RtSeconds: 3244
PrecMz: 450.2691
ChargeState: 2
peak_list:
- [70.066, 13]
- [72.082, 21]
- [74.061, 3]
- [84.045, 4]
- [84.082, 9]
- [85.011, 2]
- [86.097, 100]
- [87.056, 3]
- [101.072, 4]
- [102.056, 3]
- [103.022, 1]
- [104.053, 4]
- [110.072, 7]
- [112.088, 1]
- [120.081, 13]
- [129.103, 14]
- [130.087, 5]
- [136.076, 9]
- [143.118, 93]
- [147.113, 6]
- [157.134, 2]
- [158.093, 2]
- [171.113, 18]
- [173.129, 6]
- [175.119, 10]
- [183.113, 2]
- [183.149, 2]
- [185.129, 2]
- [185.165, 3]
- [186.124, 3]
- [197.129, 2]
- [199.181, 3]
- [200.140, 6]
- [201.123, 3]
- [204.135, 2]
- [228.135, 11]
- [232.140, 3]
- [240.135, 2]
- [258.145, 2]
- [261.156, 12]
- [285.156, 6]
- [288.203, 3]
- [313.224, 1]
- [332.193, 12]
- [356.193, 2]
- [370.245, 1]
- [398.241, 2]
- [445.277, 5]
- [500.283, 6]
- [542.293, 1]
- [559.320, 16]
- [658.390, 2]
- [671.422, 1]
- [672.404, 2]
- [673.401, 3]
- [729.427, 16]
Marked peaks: {"y(1)": 147.11, "y(2)": 204.14, "y(3)": 261.16, "y(4)": 332.19, "y(5)": 445.28, "y(6)": 559.32, "y(7)": 672.40, "y(8)": 729.43, "b(2)": 171.11, "b(3)": 228.14, "y(1)-H2O": 129.10, "y(1)-NH3": 130.09, "y(2)-H2O": 186.12, "y(6)-NH3": 542.29, "a(2)": 143.12, "a(3)": 200.14, "IA-CO internal": 157.13, "IA internal": 185.13, "GIN internal": 285.16, "NIAG internal": 356.19, "LGIN internal": 398.24, "imm. K-NH3": 84.08, "imm. L/I": 86.10, "imm. N": 87.06}
Peptide: GLGINIAGGK
Estimated confidence: confident
Other candidates: none found
PTMs: none
Formula: C39H70N12O12
Intensity explained: 71%
Bond coverage: 8 of 9
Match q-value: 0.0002
Measured neutral mass: 898.524 Da
Order not fixed by the main ion series: G1-L2

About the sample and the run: Proteolysis: trypsin. Instrument for these spectra: Q Exactive.